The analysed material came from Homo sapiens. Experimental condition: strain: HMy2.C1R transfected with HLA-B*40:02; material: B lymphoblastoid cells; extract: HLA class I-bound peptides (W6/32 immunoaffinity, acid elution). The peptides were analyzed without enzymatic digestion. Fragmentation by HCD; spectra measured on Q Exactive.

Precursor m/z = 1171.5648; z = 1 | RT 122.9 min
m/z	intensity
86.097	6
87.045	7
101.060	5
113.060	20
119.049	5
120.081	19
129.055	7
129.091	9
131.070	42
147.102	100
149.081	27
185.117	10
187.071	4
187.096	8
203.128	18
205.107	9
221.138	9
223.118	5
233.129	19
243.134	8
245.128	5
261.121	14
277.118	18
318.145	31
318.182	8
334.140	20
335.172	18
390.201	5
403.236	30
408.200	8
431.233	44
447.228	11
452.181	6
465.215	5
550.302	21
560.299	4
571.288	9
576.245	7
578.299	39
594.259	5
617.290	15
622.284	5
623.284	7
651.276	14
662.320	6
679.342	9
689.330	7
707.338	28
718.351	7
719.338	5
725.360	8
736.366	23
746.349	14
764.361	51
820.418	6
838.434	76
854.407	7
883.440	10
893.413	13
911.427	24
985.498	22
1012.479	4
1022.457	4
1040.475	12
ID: GEFPYGLFEL
Est. probability: 99%
Mods: none | Monoisotopic mass: 1170.5597 Da | Precursor error: -1.9 ppm | Intensity explained: 46% | Bond coverage: 7 of 9 | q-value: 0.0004 | Organism: Homo sapiens | Neutral mass: 1170.558 Da
Annotation:
86.097  Imm-L/I
120.081  Imm-F
187.071  b2
243.134  y2-H2O
318.145  internal PYG
318.182  internal GLF
334.140  b3
390.201  y3-H2O
465.215  internal FPYG
560.299  y5-H2O
576.245  b5-H2O
578.299  internal PYGLF
594.259  b5
623.284  a6
651.276  b6
707.338  internal PYGLFE
736.366  a7
746.349  b7-H2O
764.361  b7
820.418  y7-H2O
838.434  y7
883.440  a8
893.413  b8-H2O
911.427  b8
985.498  y8
1012.479  a9
1022.457  b9-H2O
1040.475  b9